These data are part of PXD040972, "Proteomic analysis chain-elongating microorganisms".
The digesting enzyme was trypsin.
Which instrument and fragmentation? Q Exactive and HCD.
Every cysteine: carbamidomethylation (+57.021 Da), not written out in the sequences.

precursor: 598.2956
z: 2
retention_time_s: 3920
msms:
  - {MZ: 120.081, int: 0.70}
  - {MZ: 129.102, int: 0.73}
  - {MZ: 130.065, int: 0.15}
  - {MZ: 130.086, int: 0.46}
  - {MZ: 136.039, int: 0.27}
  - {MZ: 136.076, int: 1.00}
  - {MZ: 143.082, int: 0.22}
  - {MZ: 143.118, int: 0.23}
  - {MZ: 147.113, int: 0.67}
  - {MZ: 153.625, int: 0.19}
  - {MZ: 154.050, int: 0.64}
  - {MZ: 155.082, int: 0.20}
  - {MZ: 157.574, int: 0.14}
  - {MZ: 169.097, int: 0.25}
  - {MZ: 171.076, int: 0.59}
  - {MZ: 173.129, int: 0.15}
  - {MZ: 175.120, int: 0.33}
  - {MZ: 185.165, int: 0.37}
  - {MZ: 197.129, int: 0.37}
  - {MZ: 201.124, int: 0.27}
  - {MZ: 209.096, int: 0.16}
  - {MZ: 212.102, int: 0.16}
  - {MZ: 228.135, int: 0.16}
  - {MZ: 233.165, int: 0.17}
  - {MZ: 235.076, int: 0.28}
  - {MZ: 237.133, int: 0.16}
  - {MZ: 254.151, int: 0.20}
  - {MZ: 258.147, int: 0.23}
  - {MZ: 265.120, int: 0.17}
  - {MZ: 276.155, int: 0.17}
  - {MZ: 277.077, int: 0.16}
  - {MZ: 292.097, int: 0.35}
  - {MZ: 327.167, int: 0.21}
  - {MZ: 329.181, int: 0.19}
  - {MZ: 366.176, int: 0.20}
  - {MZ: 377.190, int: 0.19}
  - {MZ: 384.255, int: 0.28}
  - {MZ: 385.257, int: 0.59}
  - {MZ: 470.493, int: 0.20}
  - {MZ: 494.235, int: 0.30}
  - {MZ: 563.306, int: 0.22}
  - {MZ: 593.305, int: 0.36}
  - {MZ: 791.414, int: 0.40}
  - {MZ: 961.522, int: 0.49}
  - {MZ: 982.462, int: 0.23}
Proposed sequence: SM[Oxidation]GIDISSLEK (high)
Theoretical neutral mass: 1194.5802 Da
Mass error: -3.0 ppm
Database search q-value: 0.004
Measured neutral mass: 1194.577 Da
Peaks accounted for: {"129.102": "y1-H2O", "147.113": "y1", "171.076": "b2-CH4SO", "961.522": "y9", "130.086": "y1-NH3", "791.414": "y7", "292.097": "b3", "235.076": "b2", "258.147": "y2-H2O", "563.306": "y5", "276.155": "y2"}